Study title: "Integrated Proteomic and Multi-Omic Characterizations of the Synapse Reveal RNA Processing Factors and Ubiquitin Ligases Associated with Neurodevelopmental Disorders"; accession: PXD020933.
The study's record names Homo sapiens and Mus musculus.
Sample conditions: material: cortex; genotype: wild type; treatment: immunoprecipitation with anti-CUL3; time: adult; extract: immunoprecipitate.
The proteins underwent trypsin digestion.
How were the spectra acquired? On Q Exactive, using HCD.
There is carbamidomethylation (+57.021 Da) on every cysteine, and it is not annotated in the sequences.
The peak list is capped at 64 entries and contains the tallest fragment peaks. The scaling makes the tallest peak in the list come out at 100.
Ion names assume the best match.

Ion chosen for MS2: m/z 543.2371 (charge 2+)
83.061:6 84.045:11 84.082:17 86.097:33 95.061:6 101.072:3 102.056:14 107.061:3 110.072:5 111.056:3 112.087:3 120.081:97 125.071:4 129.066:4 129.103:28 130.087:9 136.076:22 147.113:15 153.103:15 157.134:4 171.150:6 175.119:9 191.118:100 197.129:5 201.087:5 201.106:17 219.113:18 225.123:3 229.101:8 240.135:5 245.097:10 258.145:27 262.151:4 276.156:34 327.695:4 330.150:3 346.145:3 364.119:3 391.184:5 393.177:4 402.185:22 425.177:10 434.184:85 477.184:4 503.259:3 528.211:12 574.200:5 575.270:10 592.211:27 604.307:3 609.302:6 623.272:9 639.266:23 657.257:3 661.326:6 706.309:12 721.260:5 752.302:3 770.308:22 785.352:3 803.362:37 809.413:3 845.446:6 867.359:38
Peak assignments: {"147.113": "y(1) +K", "276.156": "y(2) +E", "391.184": "y(3) +D", "639.266": "y(5) +TM(+15.99)", "770.308": "y(6) +M", "867.359": "y(7) +P", "434.184": "y(7)++", "219.113": "b(2) +AF", "129.103": "y(1)-H2O", "130.087": "y(1)-NH3", "258.145": "y(2)-H2O", "575.270": "y(5)-CH4SO", "706.309": "y(6)-CH4SO", "752.302": "y(6)-H2O", "803.362": "y(7)-CH4SO", "402.185": "y(7)-CH4SO++", "425.177": "y(7)-H2O++", "191.118": "a(2)", "201.106": "internal PM-CO", "229.101": "internal PM", "330.150": "internal PMT", "364.119": "internal TM(+15.99)D", "477.184": "internal PMTM(+15.99)", "592.211": "internal PMTM(+15.99)D", "721.260": "internal PMTM(+15.99)DE", "84.045": "immonium E-H2O", "84.082": "immonium K-NH3", "102.056": "immonium E", "120.081": "immonium F"}
Match: AFPMTM(+15.99)DEK
How sure: tentative, 60%
Alternatives: AFPM(+15.99)TMDEK - tentative, 40%
Precursor neutral mass: 1084.460 Da